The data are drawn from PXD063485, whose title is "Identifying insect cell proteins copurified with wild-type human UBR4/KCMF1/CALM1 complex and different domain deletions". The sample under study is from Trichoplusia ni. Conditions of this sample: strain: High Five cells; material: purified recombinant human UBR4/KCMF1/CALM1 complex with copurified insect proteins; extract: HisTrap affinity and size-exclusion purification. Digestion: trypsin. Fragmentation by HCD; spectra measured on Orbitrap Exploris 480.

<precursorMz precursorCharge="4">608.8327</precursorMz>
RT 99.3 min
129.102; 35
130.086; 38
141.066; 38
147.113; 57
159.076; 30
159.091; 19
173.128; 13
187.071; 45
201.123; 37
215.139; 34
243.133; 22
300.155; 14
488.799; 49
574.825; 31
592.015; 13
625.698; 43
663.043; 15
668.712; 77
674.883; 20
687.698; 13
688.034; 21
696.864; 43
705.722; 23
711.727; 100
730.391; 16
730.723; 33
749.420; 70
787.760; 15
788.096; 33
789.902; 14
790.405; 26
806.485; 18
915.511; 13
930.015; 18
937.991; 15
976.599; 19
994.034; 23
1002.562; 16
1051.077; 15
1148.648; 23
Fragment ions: 711.727 (y20+++); 668.712 (y19+++); 749.420 (y21+++); 147.113 (y1+); 488.799 (y9++); 187.071 (b2+); 625.698 (y18+++); 130.086 (y1-NH3+); 201.123 (LS internal); 129.102 (y1-H2O+); 215.139 (LE-CO internal); 788.096 (y22+++ isotope); 574.825 (y11++); 159.076 (a2+); 1148.648 (y11+); 243.133 (LE internal); 674.883 (y13++); 976.599 (y9+); 806.485 (y7+); 1002.562 (y19++); 787.760 (y22+++); 300.155 (b3+); 592.015 (y17+++); 173.128 (LS-CO internal)
Assignment: ADLEETGRVLSIGDGIARVYGLK (0.99)
PTMs: none | Formula: C106H178N30O35 | Theoretical neutral mass: 2431.3071 Da | Intensity explained: 71% | Protein: ATP synthase subunit alpha (LOC113507229, A0A7E5WZM0) | Measured neutral mass: 2431.302 Da | Order not fixed by the main ion series: G7-L10, S11-I12, G13-D14, G15-I16, A17-L22